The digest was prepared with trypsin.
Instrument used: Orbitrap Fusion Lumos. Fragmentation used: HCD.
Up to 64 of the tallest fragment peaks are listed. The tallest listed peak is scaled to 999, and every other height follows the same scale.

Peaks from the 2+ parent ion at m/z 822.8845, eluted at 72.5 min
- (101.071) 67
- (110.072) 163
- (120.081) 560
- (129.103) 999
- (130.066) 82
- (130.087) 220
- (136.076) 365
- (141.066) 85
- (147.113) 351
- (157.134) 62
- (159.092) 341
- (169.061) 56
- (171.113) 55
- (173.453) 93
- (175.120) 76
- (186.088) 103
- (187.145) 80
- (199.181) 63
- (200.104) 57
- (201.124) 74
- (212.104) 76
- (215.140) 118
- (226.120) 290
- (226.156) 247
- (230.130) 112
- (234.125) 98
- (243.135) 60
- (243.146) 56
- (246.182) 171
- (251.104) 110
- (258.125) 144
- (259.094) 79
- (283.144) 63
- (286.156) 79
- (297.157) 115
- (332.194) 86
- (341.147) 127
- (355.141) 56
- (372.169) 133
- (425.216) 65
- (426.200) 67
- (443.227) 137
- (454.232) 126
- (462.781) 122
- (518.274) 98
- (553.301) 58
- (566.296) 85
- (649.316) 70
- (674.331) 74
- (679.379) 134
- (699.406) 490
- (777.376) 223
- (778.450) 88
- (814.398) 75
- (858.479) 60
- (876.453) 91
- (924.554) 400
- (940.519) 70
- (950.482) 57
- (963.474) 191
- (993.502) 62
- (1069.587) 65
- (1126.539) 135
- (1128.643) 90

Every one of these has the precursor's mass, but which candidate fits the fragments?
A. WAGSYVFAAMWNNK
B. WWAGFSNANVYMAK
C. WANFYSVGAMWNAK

C, namely WANFYSVGAMWNAK.

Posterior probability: 99%
Explained peaks:
m/z 120.081: immonium F
m/z 129.103: y1-H2O
m/z 130.087: y1-NH3
m/z 136.076: immonium Y
m/z 147.113: y1
m/z 159.092: immonium W
m/z 201.124: y2-NH3
m/z 230.130: a2
m/z 258.125: b2
m/z 332.194: y3
m/z 355.141: b3-NH3
m/z 372.169: b3
m/z 518.274: y4
m/z 649.316: y5
m/z 777.376: y7
m/z 963.474: y9
m/z 1126.539: y10